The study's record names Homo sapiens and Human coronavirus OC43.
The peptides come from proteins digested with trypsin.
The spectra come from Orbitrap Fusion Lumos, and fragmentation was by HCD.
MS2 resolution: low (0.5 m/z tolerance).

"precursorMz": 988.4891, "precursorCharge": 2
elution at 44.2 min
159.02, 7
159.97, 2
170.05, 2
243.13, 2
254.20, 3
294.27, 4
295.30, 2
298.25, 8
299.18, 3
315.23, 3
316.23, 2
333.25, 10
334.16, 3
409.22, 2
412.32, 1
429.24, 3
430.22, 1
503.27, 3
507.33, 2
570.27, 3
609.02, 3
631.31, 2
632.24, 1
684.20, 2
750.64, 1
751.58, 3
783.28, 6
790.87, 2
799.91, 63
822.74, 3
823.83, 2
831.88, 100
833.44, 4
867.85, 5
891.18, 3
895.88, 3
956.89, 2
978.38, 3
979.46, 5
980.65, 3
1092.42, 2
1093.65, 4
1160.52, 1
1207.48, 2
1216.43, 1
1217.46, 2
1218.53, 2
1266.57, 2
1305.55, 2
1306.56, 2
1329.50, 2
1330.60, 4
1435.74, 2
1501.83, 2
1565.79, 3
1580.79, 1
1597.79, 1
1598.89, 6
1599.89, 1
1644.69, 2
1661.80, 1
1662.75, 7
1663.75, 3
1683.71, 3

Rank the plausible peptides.
WKPPM[Oxidation]IDNPSYQGIWK
Confidence in the match: very high

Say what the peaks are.
333.25 -> y2, 503.27 -> y4, 978.38 -> y8, 1092.42 -> y9, 831.88 -> y14²⁺, 429.24 -> y3-NH3, 298.25 -> b2-NH3, 751.58 -> b6-H2O, 979.46 -> p-H2O²⁺

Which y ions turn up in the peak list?
y2, y4, y8, y9 and y14.

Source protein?
Calnexin (CANX, P27824, Homo sapiens), residues 383 to 398.